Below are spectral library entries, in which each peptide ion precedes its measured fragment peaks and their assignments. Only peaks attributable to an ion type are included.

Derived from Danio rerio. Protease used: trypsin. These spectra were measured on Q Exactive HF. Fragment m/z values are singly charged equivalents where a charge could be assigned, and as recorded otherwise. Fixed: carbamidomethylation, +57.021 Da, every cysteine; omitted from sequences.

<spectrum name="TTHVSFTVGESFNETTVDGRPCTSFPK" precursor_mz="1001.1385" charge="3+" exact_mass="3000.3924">
<moz>226.155 244.166 322.151 340.162 411.235 439.231 526.259 673.331 836.391 928.427 1027.972 1049.520 1064.986 1114.533 1164.537 1165.056 1263.611 1282.099 1379.618 1942.892 2329.081 2476.146 2546.155 2662.259 2799.300</moz>
<intensity>199 999 155 704 111 408 182 76 82 76 78 171 238 66 154 161 62 518 419 100 491 346 198 577 427</intensity>
<ion>"y2-18" "y2" "b3-18" "b3" "a4" "b4" "b5" "b6" "y7" "y16^2" "y18-17^2" "y9" "y19^2" "y20^2" "y10" "y21^2" "y11" "y23^2" "b25^2" "y17" "y21" "y22" "y23-17" "y24" "y25"</ion>
</spectrum>
Posterior probability: 99%

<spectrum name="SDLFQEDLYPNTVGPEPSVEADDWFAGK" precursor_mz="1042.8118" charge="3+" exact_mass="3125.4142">
<moz>227.103 275.171 276.135 284.125 295.141 313.151 316.151 373.136 412.220 422.240 463.218 520.204 591.282 608.324 720.322 723.346 835.348 838.375 909.412 920.439 930.422 948.432 1038.454 1093.479 1111.493 1137.520 1224.559 1303.593 1321.607 1547.703 1604.724 1998.908 2015.933</moz>
<intensity>58 72 33 72 85 100 77 25 31 62 29 26 40 84 19 79 83 64 159 25 60 126 209 74 198 112 73 35 999 262 601 41 153</intensity>
<ion>"int PE" "y3" "int FQ" "int GPE" "int PNT-18" "int PNT" "b3" "int QED" "int PNTV" "y4" "b4" "int FQED" "b5" "y5" "b6" "y6" "b7" "y7" "y8" "a8" "b8-18" "b8" "y9" "b9-18" "b9" "y10" "y11" "y12-18" "y12" "y14" "y15" "y19-17" "y19"</ion>
</spectrum>
Posterior probability: 99%

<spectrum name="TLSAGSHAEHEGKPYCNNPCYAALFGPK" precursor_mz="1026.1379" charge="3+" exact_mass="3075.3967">
<moz>215.140 244.166 301.188 448.257 561.339 632.375 649.236 654.321 703.414 725.354 854.403 866.468 886.405 925.747 973.455 978.951 991.454 1043.475 1120.502 1123.562 1176.526 1237.613 1305.618 1351.640 1511.676 1565.748 1771.827 1839.806 1936.827 1953.852 2222.988 2423.083 2775.240 3076.405</moz>
<intensity>27 24 44 42 14 21 15 22 14 23 53 16 83 19 12 39 40 18 46 309 39 28 108 49 29 17 42 33 43 100 53 47 22 999</intensity>
<ion>"b2" "y2" "y3" "y4" "y5" "y6" "int PYCNN" "b7" "y7" "b8" "b9" "y8" "y15^2" "y25^3" "b10-18" "y17^2" "b10" "y18^2" "b11" "y10" "y20^2" "y11" "b13" "y12" "y13" "b15" "y15" "b17" "b18-17" "b18" "y19" "y21" "y25" "prec"</ion>
</spectrum>
Posterior probability: 99%